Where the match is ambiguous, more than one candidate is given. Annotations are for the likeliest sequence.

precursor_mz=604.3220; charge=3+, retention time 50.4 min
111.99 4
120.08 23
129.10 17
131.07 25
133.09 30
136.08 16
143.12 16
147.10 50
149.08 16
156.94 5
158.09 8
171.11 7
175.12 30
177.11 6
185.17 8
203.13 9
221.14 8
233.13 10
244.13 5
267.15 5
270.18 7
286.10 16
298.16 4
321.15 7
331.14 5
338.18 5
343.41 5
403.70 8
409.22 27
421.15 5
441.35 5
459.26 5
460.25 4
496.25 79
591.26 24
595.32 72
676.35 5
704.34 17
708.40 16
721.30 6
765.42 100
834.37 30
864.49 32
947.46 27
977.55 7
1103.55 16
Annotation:
mz,ion
136.08,Y immonium
143.12,internal-GL-CO
158.09,y1-NH3
171.11,internal-GL
175.12,y1
244.13,b2
270.18,internal-LVG
298.16,y5++
321.15,y2-NH3
331.14,internal-C[Carbamidomethyl]GL
338.18,y2
409.22,y3
421.15,internal-PYC[Carbamidomethyl]
496.25,y4
591.26,internal-PYC[Carbamidomethyl]GL
595.32,y5
704.34,internal-PYC[Carbamidomethyl]GLL
708.40,y6
721.30,b6
765.42,y7
834.37,b7
864.49,y8
947.46,b8
1103.55,b10
Proposed sequence: DKPYC[Carbamidomethyl]GLLVGLVSAYR
Estimated probability: 0.99
Mods: carbamidomethylation on C5 | Mass error: -0.3 ppm | Share of listed intensity explained: 67% | Bond coverage: 11 of 15 | Observed mass: 1809.944 Da | Order not fixed by the main ion series: D1-K2, P3-G6

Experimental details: Sample: Oryza sativa. The sample: material: etiolated seedlings; treatment: ethylene; dose: 10 μL/L; time: 8 h ethylene, 2-day-old seedlings; extract: GFP-Trap immunoprecipitation. Protease used: trypsin. Instrument = Q Exactive.